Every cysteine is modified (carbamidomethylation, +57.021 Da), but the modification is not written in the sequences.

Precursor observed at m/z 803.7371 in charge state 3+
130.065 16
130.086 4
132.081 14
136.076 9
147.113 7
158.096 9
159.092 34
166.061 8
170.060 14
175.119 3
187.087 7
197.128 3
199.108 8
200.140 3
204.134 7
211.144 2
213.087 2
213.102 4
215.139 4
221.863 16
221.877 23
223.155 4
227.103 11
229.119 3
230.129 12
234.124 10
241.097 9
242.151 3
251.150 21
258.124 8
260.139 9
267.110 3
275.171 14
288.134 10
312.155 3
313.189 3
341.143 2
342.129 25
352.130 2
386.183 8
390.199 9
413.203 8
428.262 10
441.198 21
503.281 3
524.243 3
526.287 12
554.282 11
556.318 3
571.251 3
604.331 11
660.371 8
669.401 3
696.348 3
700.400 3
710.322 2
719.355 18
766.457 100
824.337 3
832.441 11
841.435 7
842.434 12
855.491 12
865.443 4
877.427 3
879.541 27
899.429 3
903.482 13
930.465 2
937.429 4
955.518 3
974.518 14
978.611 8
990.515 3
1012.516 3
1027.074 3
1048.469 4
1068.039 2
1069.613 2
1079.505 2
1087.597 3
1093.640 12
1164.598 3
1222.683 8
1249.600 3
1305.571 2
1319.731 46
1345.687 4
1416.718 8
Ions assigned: y1 (147.113), y2 (204.134), y3 (275.171), y4 (390.199), y5 (503.281), y6 (604.331), y7 (719.355), y8 (832.441), y9 (903.482), y10 (974.518), y11 (1087.597), y13 (1345.687), y14 (1416.718), y17^2+ (899.429), y19^2+ (1012.516), b2 (258.124), b3 (386.183), y1-NH3 (130.086), y4-NH3^2+ (187.087), b9-NH3^2+ (524.243), b11-NH3 (1305.571), a2 (230.129), internal-AQL (313.189), imm. W (159.092)
Interpretation: WAQLIDEHAEELAALDTIDAGK, probability 99%
Formula: C106H165N27O37; Precursor mass error: +1.5 ppm; Intensity explained: 25%; Bonds covered: 16 of 21; Protein match: Aldehyde dehydrogenase 1 (KK1_016102, A0A151T3I7); Residues: 93-114; Observed mass: 2408.189 Da; Order not fixed by the main ion series: W1-A2, D6-H8
Probable co-eluting peptide: TWPEDVLPLQPVGR (2+), giving y1 (175.119), b2 (288.134), y4 (428.262), y5 (556.318), y6 (669.401), y7 (766.457), y8 (879.541), y9 (978.611), y10 (1093.640), y11 (1222.683), y12 (1319.731)

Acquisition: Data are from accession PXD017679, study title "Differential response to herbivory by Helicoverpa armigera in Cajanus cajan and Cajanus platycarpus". Origin (species): Cajanus cajan. Sample conditions: material: leaf. Proteolysis: trypsin. Recorded on Q Exactive HF.